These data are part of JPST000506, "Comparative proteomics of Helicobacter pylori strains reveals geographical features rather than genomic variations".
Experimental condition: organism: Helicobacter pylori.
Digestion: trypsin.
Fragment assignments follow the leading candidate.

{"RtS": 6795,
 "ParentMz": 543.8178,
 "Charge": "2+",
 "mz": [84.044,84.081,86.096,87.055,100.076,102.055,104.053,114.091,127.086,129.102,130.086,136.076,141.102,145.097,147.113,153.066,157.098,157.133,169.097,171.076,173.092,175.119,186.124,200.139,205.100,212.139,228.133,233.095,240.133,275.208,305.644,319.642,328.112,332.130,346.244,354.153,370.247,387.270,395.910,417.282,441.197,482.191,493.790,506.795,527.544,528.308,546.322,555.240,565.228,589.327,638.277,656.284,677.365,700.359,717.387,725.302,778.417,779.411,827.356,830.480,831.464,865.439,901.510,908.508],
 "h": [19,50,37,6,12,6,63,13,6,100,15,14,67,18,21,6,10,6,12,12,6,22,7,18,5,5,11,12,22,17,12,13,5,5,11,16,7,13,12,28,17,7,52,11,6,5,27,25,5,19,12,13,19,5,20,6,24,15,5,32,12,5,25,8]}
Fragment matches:
* 175.119 = y1 +R
* 387.270 = y3 +IV
* 589.327 = y5 +SD
* 717.387 = y6 +Q
* 830.480 = y7 +I
* 901.510 = y8 +A
* 370.247 = b3 +K[Carbamidomethyl]AI
* 700.359 = b6 +QSD
* 240.133 = b2-NH3
* 84.044 = imm(Q-NH3)
* 86.096 = imm(L/I)
Assignment: K[Carbamidomethyl]AIQSDIVR 0.50; else [Carbamidomethyl]-KAIQSDIVR 0.40
From protein: Flagellin A (flaA, P0A0S1)
Location: 110-118